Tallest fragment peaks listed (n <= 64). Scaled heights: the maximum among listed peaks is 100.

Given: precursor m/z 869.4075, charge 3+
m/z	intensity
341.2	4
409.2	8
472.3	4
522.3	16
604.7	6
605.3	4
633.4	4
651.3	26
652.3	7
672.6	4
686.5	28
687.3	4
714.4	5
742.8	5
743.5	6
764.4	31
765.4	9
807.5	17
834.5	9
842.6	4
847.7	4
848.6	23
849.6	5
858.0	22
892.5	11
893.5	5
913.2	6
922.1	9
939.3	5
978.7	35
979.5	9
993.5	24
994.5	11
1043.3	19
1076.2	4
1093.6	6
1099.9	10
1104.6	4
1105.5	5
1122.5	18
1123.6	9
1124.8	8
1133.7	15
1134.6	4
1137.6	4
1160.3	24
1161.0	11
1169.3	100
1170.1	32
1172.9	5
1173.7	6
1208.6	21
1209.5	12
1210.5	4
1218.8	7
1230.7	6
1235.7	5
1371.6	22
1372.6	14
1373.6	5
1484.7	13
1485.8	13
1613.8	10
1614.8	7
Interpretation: [Carbamidomethyl]-IVADEEEHIDYLETQLELM[Oxidation]DK (0.65); or something unlisted (0.35)
Neutral mass: 2605.201 Da
Peaks accounted for:
341.2	4	b3+
409.2	8	y3+
472.3	4	unknown
522.3	16	y4+
604.7	6	b10++
605.3	4	unknown
633.4	4	y5-H2O+
651.3	26	y5+
652.3	7	y5+ isotope
672.6	4	unknown
686.5	28	b11++
687.3	4	unknown
714.4	5	b6+
742.8	5	b12++
743.5	6	unknown
764.4	31	y6+
765.4	9	y6+ isotope
807.5	17	b13++
834.5	9	unknown
842.6	4	unknown
847.7	4	unknown
848.6	23	unknown
849.6	5	unknown
858.0	22	b14++
892.5	11	y7+
893.5	5	y7+ isotope
913.2	6	unknown
922.1	9	b15++
939.3	5	unknown
978.7	35	b16++
979.5	9	unknown
993.5	24	y8+
994.5	11	y8+ isotope
1043.3	19	b17++
1076.2	4	y17++
1093.6	6	b9+
1099.9	10	b18++
1104.6	4	y9-H2O+
1105.5	5	y9-NH3+
1122.5	18	y9+
1123.6	9	y9+ isotope
1124.8	8	unknown
1133.7	15	y18++
1134.6	4	unknown
1137.6	4	unknown
1160.3	24	unknown
1161.0	11	unknown
1169.3	100	y19++
1170.1	32	unknown
1172.9	5	b19++
1173.7	6	unknown
1208.6	21	b10+
1209.5	12	b10+ isotope
1210.5	4	unknown
1218.8	7	y20++
1230.7	6	b20++
1235.7	5	y10+
1371.6	22	b11+
1372.6	14	b11+ isotope
1373.6	5	unknown
1484.7	13	b12+
1485.8	13	b12+ isotope
1613.8	10	b13+
1614.8	7	b13+ isotope

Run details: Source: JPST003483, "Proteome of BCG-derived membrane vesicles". Material from Mycobacterium tuberculosis variant bovis BCG was analysed. The sample: strain: BCG; material: membrane vesicles; extract: SDS-PAGE in-gel tryptic digest. Enzymatic digestion was performed using trypsin. Run on LTQ Orbitrap Velos Pro. Fragment m/z values are accurate only to about 0.5.